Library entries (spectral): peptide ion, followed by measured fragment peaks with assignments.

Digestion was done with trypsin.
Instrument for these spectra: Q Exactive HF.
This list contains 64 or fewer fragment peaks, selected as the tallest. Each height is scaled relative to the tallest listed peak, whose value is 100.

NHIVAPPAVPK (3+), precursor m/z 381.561
m/z = 120.081, ab = 7
m/z = 124.047, ab = 5
m/z = 129.102, ab = 54, label = y1-H2O
m/z = 130.086, ab = 14, label = y1-NH3
m/z = 136.076, ab = 12
m/z = 140.070, ab = 8
m/z = 141.102, ab = 14, label = int(AP-CO)
m/z = 143.118, ab = 11
m/z = 147.113, ab = 21, label = y1
m/z = 156.077, ab = 10
m/z = 159.091, ab = 6
m/z = 169.097, ab = 32, label = int(AP)
m/z = 173.128, ab = 9
m/z = 175.119, ab = 16
m/z = 185.092, ab = 7
m/z = 187.143, ab = 6
m/z = 195.090, ab = 5
m/z = 207.087, ab = 5
m/z = 217.139, ab = 5
m/z = 217.880, ab = 6
m/z = 226.155, ab = 17, label = y2-H2O
m/z = 231.096, ab = 6
m/z = 235.084, ab = 24, label = b2-NH3
m/z = 235.119, ab = 12
m/z = 244.165, ab = 100, label = y2
m/z = 252.109, ab = 76, label = b2
m/z = 266.152, ab = 6, label = int(APP)
m/z = 268.166, ab = 6, label = int(VAP)
m/z = 315.168, ab = 5
m/z = 337.223, ab = 8
m/z = 343.234, ab = 7, label = y3
m/z = 347.185, ab = 5, label = b3-H2O
m/z = 348.166, ab = 8, label = b3-NH3
m/z = 365.144, ab = 8
m/z = 365.194, ab = 38, label = b3
m/z = 392.516, ab = 7
m/z = 428.256, ab = 6
m/z = 448.230, ab = 13
m/z = 464.261, ab = 24, label = b4
m/z = 511.326, ab = 19, label = y5
m/z = 535.299, ab = 20, label = b5
m/z = 545.281, ab = 10
m/z = 550.264, ab = 7
m/z = 563.253, ab = 10
m/z = 608.378, ab = 6, label = y6
m/z = 623.997, ab = 5
m/z = 663.346, ab = 7
m/z = 664.303, ab = 13
m/z = 736.760, ab = 6
m/z = 960.976, ab = 5
Assignment confidence: very strong

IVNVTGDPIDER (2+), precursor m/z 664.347
m/z = 120.081, ab = 8
m/z = 129.103, ab = 100
m/z = 136.076, ab = 8
m/z = 141.102, ab = 8
m/z = 143.082, ab = 14
m/z = 143.118, ab = 6
m/z = 145.097, ab = 8
m/z = 147.113, ab = 6
m/z = 155.081, ab = 7
m/z = 169.097, ab = 11
m/z = 171.113, ab = 9
m/z = 173.092, ab = 22
m/z = 173.129, ab = 25
m/z = 175.119, ab = 21, label = y1
m/z = 183.149, ab = 22
m/z = 185.092, ab = 7
m/z = 185.165, ab = 41, label = a2
m/z = 186.124, ab = 24
m/z = 191.103, ab = 57
m/z = 197.128, ab = 10
m/z = 199.108, ab = 28
m/z = 201.124, ab = 24
m/z = 209.093, ab = 7
m/z = 211.144, ab = 18
m/z = 213.087, ab = 15
m/z = 213.160, ab = 25, label = b2
m/z = 214.118, ab = 17
m/z = 227.103, ab = 47
m/z = 228.171, ab = 19
m/z = 240.134, ab = 7
m/z = 242.150, ab = 12
m/z = 284.126, ab = 7
m/z = 298.140, ab = 7
m/z = 304.162, ab = 55, label = y2
m/z = 310.140, ab = 70
m/z = 315.168, ab = 6, label = int(NVT)
m/z = 327.203, ab = 27, label = b3
m/z = 328.151, ab = 24
m/z = 340.188, ab = 38
m/z = 391.235, ab = 8
m/z = 409.209, ab = 10
m/z = 413.165, ab = 12
m/z = 421.173, ab = 6
m/z = 427.219, ab = 9
m/z = 468.285, ab = 19
m/z = 566.281, ab = 10
m/z = 567.351, ab = 7
m/z = 580.382, ab = 7
m/z = 629.326, ab = 99, label = y5
m/z = 649.323, ab = 13
m/z = 667.332, ab = 6
m/z = 694.375, ab = 7
m/z = 709.425, ab = 57
m/z = 777.414, ab = 8
m/z = 795.417, ab = 7
m/z = 801.376, ab = 11, label = y7
m/z = 902.420, ab = 29, label = y8
m/z = 935.526, ab = 9
m/z = 1001.500, ab = 8, label = y9
m/z = 1018.564, ab = 16
m/z = 1019.560, ab = 18
m/z = 1036.568, ab = 6
m/z = 1037.560, ab = 7
m/z = 1115.530, ab = 11, label = y10
Assignment confidence: very strong

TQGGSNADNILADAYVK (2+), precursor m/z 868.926
m/z = 120.081, ab = 18
m/z = 129.066, ab = 9
m/z = 129.102, ab = 100, label = y1-H2O
m/z = 130.086, ab = 16, label = y1-NH3
m/z = 136.076, ab = 38, label = immonium Y
m/z = 138.054, ab = 9
m/z = 143.117, ab = 10
m/z = 147.113, ab = 31, label = y1
m/z = 155.080, ab = 10
m/z = 167.082, ab = 9
m/z = 169.133, ab = 11
m/z = 171.113, ab = 14
m/z = 173.092, ab = 39
m/z = 175.119, ab = 9
m/z = 178.049, ab = 11
m/z = 186.087, ab = 17, label = int(QG)
m/z = 195.076, ab = 41
m/z = 202.082, ab = 8, label = int(SN)
m/z = 212.103, ab = 20, label = b2-H2O
m/z = 213.087, ab = 11, label = b2-NH3
m/z = 226.117, ab = 10
m/z = 230.076, ab = 8, label = int(DN)
m/z = 230.113, ab = 72, label = b2
m/z = 235.108, ab = 9, label = int(AY)
m/z = 242.185, ab = 11
m/z = 246.181, ab = 39, label = y2
m/z = 252.097, ab = 9
m/z = 258.109, ab = 11, label = int(ADA)
m/z = 269.126, ab = 10, label = b3-H2O
m/z = 287.137, ab = 21, label = b3
m/z = 300.155, ab = 10, label = int(LAD)
m/z = 301.114, ab = 9, label = int(NAD)
m/z = 301.187, ab = 9
m/z = 311.171, ab = 13
m/z = 330.143, ab = 8, label = int(QGGS)
m/z = 341.219, ab = 15, label = int(NIL)
m/z = 343.160, ab = 11, label = int(DNI)
m/z = 350.135, ab = 12, label = int(DAY)
m/z = 371.193, ab = 11, label = int(LADA)
m/z = 387.161, ab = 9
m/z = 409.245, ab = 31, label = y3
m/z = 410.243, ab = 11
m/z = 421.171, ab = 9, label = int(ADAY)
m/z = 480.283, ab = 53, label = y4
m/z = 527.285, ab = 10
m/z = 534.251, ab = 10
m/z = 595.309, ab = 36, label = y5
m/z = 599.210, ab = 8
m/z = 666.347, ab = 51, label = y6
m/z = 712.299, ab = 9
m/z = 779.430, ab = 67, label = y7
m/z = 796.427, ab = 8
m/z = 892.523, ab = 19, label = y8
m/z = 1006.551, ab = 17, label = y9
m/z = 1008.568, ab = 10
m/z = 1121.580, ab = 22, label = y10
m/z = 1136.678, ab = 25
m/z = 1192.623, ab = 16, label = y11
m/z = 1294.735, ab = 14
m/z = 1322.725, ab = 16
m/z = 1323.759, ab = 8
m/z = 1407.813, ab = 12
m/z = 1436.813, ab = 12
m/z = 1507.717, ab = 19
Assignment confidence: very strong

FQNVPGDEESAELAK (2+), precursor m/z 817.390
m/z = 120.081, ab = 77, label = immonium F
m/z = 126.054, ab = 4
m/z = 127.040, ab = 4
m/z = 129.102, ab = 30, label = y1-H2O
m/z = 130.086, ab = 8, label = y1-NH3
m/z = 134.061, ab = 4
m/z = 136.076, ab = 15
m/z = 138.055, ab = 18
m/z = 141.102, ab = 5
m/z = 147.113, ab = 11, label = y1
m/z = 162.055, ab = 8
m/z = 165.102, ab = 32
m/z = 166.052, ab = 5
m/z = 168.066, ab = 4
m/z = 169.097, ab = 6
m/z = 171.113, ab = 5
m/z = 175.120, ab = 5
m/z = 183.112, ab = 6
m/z = 185.092, ab = 5
m/z = 186.124, ab = 16
m/z = 201.088, ab = 4, label = int(AE)
m/z = 201.123, ab = 10, label = y2-NH3
m/z = 204.086, ab = 4
m/z = 212.139, ab = 4
m/z = 213.159, ab = 4
m/z = 218.149, ab = 6, label = y2
m/z = 218.428, ab = 6
m/z = 225.099, ab = 7
m/z = 226.082, ab = 5
m/z = 226.120, ab = 7
m/z = 229.118, ab = 7
m/z = 243.109, ab = 14, label = int(QN)
m/z = 259.109, ab = 22, label = b2-NH3
m/z = 270.107, ab = 15, label = int(PGD)
m/z = 276.134, ab = 100, label = b2
m/z = 297.157, ab = 5
m/z = 331.232, ab = 4, label = y3
m/z = 342.176, ab = 4, label = int(QNV)
m/z = 353.145, ab = 5
m/z = 373.151, ab = 13, label = b3-NH3
m/z = 390.177, ab = 59, label = b3
m/z = 399.154, ab = 17, label = int(PGDE)
m/z = 427.200, ab = 5
m/z = 444.227, ab = 7
m/z = 460.275, ab = 8, label = y4
m/z = 461.251, ab = 5, label = a4
m/z = 472.229, ab = 5
m/z = 489.245, ab = 6, label = b4
m/z = 500.197, ab = 4
m/z = 506.296, ab = 10
m/z = 528.193, ab = 17, label = int(PGDEE)
m/z = 539.328, ab = 5
m/z = 597.219, ab = 4
m/z = 615.230, ab = 4
m/z = 618.344, ab = 7, label = y6
m/z = 668.249, ab = 5
m/z = 686.265, ab = 6
m/z = 754.419, ab = 9
m/z = 815.305, ab = 20
m/z = 876.430, ab = 8, label = y8
m/z = 928.383, ab = 10
m/z = 999.395, ab = 5, label = b9-NH3
m/z = 1048.477, ab = 5, label = y10
m/z = 1145.530, ab = 48, label = y11
Assignment confidence: very strong